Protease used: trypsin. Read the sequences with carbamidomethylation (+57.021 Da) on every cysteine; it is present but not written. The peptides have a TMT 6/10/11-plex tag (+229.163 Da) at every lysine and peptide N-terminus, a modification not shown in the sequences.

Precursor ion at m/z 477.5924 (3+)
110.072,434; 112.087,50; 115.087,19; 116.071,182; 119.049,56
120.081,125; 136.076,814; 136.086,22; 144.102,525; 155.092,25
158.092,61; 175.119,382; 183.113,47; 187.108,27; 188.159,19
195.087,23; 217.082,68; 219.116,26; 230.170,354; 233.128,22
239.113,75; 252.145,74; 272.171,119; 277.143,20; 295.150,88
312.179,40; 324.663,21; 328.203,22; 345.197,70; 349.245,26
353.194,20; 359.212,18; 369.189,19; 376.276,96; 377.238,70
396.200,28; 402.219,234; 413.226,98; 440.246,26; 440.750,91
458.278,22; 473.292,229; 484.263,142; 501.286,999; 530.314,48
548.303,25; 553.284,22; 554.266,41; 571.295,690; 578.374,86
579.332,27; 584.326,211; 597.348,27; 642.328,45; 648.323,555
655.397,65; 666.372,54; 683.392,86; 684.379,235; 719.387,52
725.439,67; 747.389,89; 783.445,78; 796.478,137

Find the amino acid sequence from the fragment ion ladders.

The precursor is at m/z 477.5924, its charge is 3+, and its neutral mass is 1429.755 Da.

Here is the y series, read from the C-terminus and starting from water plus a proton (19.018):
y1 175.119: +156.101 = R
y2 312.179: +137.060 = H
y3 413.226: +101.047 = T
y4 484.263: +71.037 = A
y5 571.295: +87.032 = S
y6 684.379: +113.084 = L/I
y7 783.445: +99.066 = V
Gap between the last y ion and the whole peptide (MH+): 647.32 = residues not identified by this step

b ladder as read from the N-terminus, with a proton (1.007) as the base:
b1 345.197: +344.190 = D with the terminal +229.16
b2 402.219: +57.022 = G
b3 501.286: +99.067 = V
b4 648.323: +147.037 = M(+15.99)
b5 747.389: +99.066 = V

Sequence matched: DGVM(+15.99)VLSATHR (theoretical mass 1429.755 Da). The steps do not tell L from I, so the letters chosen there are not shown by the ladders.

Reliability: 0.99
Matched peaks:
110.072 → immonium H
112.087 → immonium R-NH3
158.092 → y1-NH3
175.119 → y1
230.170 → intact tag
239.113 → int TH
277.143 → y5-H2O++
295.150 → y2-NH3
312.179 → y2
345.197 → b1
396.200 → y3-NH3
402.219 → b2
413.226 → y3
473.292 → a3
484.263 → y4
501.286 → b3
553.284 → y5-H2O
554.266 → y5-NH3
571.295 → y5
584.326 → b4-CH4SO
648.323 → b4
666.372 → y6-H2O
683.392 → b5-CH4SO
684.379 → y6
747.389 → b5
783.445 → y7
796.478 → b6-CH4SO